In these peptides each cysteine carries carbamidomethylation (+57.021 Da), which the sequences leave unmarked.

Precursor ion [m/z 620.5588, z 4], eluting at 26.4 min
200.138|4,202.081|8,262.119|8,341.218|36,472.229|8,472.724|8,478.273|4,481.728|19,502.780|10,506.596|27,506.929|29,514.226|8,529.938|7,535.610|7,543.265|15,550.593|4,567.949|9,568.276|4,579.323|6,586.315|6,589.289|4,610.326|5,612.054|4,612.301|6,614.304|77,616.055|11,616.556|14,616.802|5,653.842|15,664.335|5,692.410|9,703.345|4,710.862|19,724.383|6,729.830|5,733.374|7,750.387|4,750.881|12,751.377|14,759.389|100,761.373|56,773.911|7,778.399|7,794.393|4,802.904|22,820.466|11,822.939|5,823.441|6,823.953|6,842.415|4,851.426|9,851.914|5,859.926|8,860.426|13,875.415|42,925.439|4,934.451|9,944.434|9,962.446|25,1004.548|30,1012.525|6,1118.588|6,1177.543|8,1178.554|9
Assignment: RWEAAFNSPNSTNPSQLTHPPK
Conf.: 99%
Calculated mass: 2478.2040 Da | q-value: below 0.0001 | Neutral mass: 2478.206 Da | Order not fixed by the main ion series: R1-E3, P14-S15, P20-K22
Annotated peaks:
m/z 759.39: y14^2+
m/z 614.30: b5
m/z 761.37: b6
m/z 875.42: b7
m/z 341.22: y3
m/z 1004.55: y9
m/z 506.93: y14^3+ iso1
m/z 506.60: y14^3+
m/z 962.45: b8
m/z 802.90: y15^2+
m/z 481.73: b8^2+
m/z 710.86: y13^2+
m/z 543.27: b4
m/z 653.84: y12^2+
m/z 751.38: y14-17^2+ iso1
m/z 860.43: y16^2+ iso1
m/z 750.88: y14-17^2+
m/z 616.06: prec-18^4+
m/z 820.47: y7
m/z 502.78: y9^2+
m/z 692.41: y6
m/z 934.45: a8
m/z 944.43: b8-18
m/z 514.23: int PNSTN
m/z 262.12: int FN
m/z 472.23: b3
m/z 472.72: b8-18^2+
m/z 859.93: y16^2+
m/z 202.08: int NS
m/z 733.37: a6
m/z 535.61: y15^3+
m/z 1118.59: y10
m/z 579.32: y5
m/z 610.33: y11^2+
m/z 729.83: b13-17^2+
m/z 794.39: y15-17^2+
m/z 750.39: y14-18^2+
m/z 478.27: y4

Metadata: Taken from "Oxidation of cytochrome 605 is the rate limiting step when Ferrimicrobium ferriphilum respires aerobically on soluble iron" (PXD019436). Taxon: Ferrimicrobium acidiphilum DSM 19497. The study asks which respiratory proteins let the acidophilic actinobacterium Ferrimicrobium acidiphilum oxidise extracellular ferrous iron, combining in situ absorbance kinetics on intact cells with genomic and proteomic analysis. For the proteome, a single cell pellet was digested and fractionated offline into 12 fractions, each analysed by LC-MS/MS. Sample conditions: strain: DSM 19497; material: cells. Digest: trypsin. MS instrument: Orbitrap Fusion | fragmentation: HCD.